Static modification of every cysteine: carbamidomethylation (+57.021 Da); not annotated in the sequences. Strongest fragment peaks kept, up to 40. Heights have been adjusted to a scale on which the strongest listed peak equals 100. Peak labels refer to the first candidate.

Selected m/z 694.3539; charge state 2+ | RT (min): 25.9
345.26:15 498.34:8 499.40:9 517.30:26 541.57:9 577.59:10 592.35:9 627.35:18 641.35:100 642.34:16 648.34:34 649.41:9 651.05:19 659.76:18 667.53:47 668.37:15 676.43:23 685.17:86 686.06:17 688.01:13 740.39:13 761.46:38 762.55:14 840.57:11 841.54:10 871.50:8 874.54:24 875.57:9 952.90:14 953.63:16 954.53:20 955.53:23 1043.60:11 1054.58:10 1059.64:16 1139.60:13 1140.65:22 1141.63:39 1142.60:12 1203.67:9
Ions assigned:
| m/z | ion |
|---|---|
| 345.26 | y3 +GLR |
| 517.30 | y5 +GD |
| 648.34 | y6 +M |
| 761.46 | y7 +I |
| 874.54 | y8 +I |
| 1059.64 | y10 +GQ |
| 1203.67 | y12 +GS |
| 651.05 | y13^2 +P |
| 627.35 | b7 |
| 740.39 | b8 +I |
| 871.50 | b9 +M |
| 1043.60 | b11 +GD |
| 685.17 | prec-18^2 |
| 649.41 | y6 13C |
| 762.55 | y7 13C |
| 875.57 | y8 13C |
Proposed sequence: SPGSGQIIMGDGLR
P(correct): 0.99
Mods: none
Bond coverage: 8 of 13
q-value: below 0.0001
Protein match: ABC transporter (B2M23_01025, A0AAC9QR76)
Position in protein: 54-67
Organism: Eubacterium limosum

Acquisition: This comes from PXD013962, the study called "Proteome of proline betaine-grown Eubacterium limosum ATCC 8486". Sample from Eubacterium limosum. Conditions of this sample: strain: ATCC 8486; material: cells; medium: defined medium with 50 mM proline betaine; treatment: growth substrate proline betaine. Protein digestion was performed with trypsin. MS used: Orbitrap Fusion. Fragment m/z values are accurate only to about 0.5.